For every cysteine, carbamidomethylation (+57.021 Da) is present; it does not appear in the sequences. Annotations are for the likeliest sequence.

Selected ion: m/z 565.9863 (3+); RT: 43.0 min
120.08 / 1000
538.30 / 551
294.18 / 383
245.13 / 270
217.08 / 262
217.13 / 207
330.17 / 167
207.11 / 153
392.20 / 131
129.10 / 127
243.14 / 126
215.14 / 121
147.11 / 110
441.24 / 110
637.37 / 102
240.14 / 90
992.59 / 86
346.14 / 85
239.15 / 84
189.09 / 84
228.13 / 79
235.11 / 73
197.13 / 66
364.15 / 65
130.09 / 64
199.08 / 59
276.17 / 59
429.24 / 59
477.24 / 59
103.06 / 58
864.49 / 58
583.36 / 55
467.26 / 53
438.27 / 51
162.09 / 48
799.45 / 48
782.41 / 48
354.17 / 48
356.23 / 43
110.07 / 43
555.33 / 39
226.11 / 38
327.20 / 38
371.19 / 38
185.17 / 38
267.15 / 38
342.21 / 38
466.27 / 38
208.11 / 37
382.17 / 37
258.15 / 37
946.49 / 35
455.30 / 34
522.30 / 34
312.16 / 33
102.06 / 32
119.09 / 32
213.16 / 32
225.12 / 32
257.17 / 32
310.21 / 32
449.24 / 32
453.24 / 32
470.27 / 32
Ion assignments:
mz,ion
147.11,y1 +K
294.18,y2 +F
441.24,y3 +F
538.30,y4 +P
637.37,y5 +V
864.49,y7 +NL
992.59,y8 +K
235.11,b2 +FS
364.15,b3 +E
477.24,b4 +I
946.49,b8
129.10,y1-H2O
130.09,y1-NH3
276.17,y2-H2O
346.14,b3-H2O
207.11,a2
449.24,a4
189.09,int SE-CO
197.13,int VP
215.14,int EI-CO
217.08,int SE
217.13,int PF-CO
225.12,int EI-H2O
228.13,int VQ
243.14,int EI
245.13,int PF
310.21,int LVP
327.20,int NLV
356.23,int VQK
392.20,int PFF
429.24,int SEIV
455.30,int KNLV
470.27,int VQKN
120.08,immonium F
Call: FSEIVQKNLVPFFK (prob. 99%)
Modified residues: none
Formula: C83H126N18O20
Cleavages seen: 11 of 13
Precursor neutral mass: 1694.937 Da

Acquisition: Species: Oryctolagus cuniculus. The study asks whether 18 generations of selection for daily weight gain in a paternal rabbit line changed semen traits, the seminal plasma and sperm proteome, and fertility, by comparing two groups re-derived from vitrified embryos. These runs form a spectral library: a pool of seminal plasma from both groups, split into gel slices and run in data-dependent mode to support later SWATH quantification. Pooled seminal plasma was resolved by 1D SDS-PAGE into 5 slices, in-gel trypsin digested, and analysed by nano-LC (C18, 30 min gradient) on a TripleTOF 5600 in data-dependent acquisition for a spectral library. Sample details: strain: paternal line R; material: seminal plasma; extract: 1D SDS-PAGE gel slices, in-gel trypsin digest. The proteins had been digested by trypsin. Analysis was carried out on TripleTOF 5600.